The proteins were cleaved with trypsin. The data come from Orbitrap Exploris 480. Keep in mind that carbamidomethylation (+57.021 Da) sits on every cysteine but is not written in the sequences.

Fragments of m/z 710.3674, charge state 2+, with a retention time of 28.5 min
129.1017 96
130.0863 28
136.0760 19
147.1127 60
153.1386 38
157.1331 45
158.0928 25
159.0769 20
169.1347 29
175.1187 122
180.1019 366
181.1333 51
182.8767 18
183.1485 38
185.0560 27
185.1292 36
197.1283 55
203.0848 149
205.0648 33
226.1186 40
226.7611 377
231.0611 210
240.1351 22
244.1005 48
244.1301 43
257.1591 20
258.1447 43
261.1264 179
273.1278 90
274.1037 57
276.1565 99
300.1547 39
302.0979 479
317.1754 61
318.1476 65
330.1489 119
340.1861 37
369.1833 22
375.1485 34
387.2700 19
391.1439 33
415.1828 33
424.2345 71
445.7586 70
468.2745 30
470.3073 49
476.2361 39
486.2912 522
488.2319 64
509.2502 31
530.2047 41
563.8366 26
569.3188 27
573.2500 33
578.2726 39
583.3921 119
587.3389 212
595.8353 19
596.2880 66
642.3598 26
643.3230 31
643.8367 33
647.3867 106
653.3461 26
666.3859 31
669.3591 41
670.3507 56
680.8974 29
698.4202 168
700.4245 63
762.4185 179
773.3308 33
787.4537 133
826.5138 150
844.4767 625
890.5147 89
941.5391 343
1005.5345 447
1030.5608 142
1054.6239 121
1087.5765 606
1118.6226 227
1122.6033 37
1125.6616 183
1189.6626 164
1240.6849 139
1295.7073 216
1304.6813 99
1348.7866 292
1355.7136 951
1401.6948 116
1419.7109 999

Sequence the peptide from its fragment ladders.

Precursor neutral mass is 1418.720 Da (m/z 710.3674, charge state 2+).

In the y series, reading runs from the C-terminus and begins at water plus a proton (19.018):
y1 175.1187: +156.1009 = R
y3 387.2700: +212.1513 = a gap (could be L/I + V, in either order)
y5 647.3867: +260.1167 = a gap (could be L/I + M(+15.99), or P + Y, in either order)
y6 762.4185: +115.0318 = D
y7 890.5147: +128.0962 = K
y8 1005.5345: +115.0198 = D
y9 1118.6226: +113.0881 = L/I
y10 1189.6626: +71.0400 = A
y11 1304.6813: +115.0187 = D
From: last y ion; to: whole peptide (MH+); difference: 115.05 = D

b ladder as read from the N-terminus, with a proton (1.007) as the base:
b2 231.0611: +230.0538 = a gap consistent with D + D
b3 302.0979: +71.0368 = A
b4 415.1828: +113.0849 = L/I
b5 530.2047: +115.0219 = D
b7 773.3308: +243.1261 = a gap (could be D + K, or R + S, in either order)

From these steps alone: DDALDKD<260.1167><212.1513>R. L = Leu or Ile.

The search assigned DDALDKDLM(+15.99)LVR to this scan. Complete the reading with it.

LM(+15.99) accounts for the 260.1167 gap (calc. 260.119).
LV accounts for the 212.1513 gap (calc. 212.152).
Calculated mass 1418.708 Da; observed 1418.720 Da.

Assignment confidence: 0.90
Peak assignments: 158.0928 = y(1)-NH3, 175.1187 = y(1), 231.0611 = b(2), 257.1591 = y(2)-NH3, 274.1037 = a(3), 300.1547 = int DAL, 302.0979 = b(3), 387.2700 = y(3), 415.1828 = b(4), 445.7586 = y(7)(2+), 470.3073 = y(4)-CH4SO, 530.2047 = b(5), 583.3921 = y(5)-CH4SO, 643.8367 = y(11)-H2O(2+), 647.3867 = y(5), 698.4202 = y(6)-CH4SO, 762.4185 = y(6), 773.3308 = b(7), 826.5138 = y(7)-CH4SO, 890.5147 = y(7), 941.5391 = y(8)-CH4SO, 1005.5345 = y(8), 1054.6239 = y(9)-CH4SO, 1118.6226 = y(9), 1125.6616 = y(10)-CH4SO, 1189.6626 = y(10), 1240.6849 = y(11)-CH4SO, 1304.6813 = y(11), 1419.7109 = parent